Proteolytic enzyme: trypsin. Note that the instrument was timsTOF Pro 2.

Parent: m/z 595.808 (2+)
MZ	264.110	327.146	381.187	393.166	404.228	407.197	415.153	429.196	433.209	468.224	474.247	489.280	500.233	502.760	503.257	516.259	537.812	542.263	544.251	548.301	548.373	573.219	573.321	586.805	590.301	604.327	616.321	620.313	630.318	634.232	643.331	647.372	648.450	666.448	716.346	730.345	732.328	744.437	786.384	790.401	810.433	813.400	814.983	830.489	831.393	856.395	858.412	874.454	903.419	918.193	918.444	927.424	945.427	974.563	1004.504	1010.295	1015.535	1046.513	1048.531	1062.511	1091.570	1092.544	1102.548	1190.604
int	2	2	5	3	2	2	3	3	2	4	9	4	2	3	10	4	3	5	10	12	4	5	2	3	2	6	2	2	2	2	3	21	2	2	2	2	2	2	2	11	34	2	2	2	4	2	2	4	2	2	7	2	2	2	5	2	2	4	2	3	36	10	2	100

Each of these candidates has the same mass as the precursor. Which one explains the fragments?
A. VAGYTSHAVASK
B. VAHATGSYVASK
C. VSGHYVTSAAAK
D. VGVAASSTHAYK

C = VSGHYVTSAAAK.

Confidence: very high, 99%
What each peak is: 548.30 = y6 | 647.37 = y7 | 810.43 = y8 | 474.25 = y9^2 | 1004.50 = y10 | 502.76 = y10^2 | 381.19 = b4 | 544.25 = b5 | 831.39 = b8 | 813.40 = b8-H2O | 407.20 = b8-H2O^2 | 586.81 = prec-H2O^2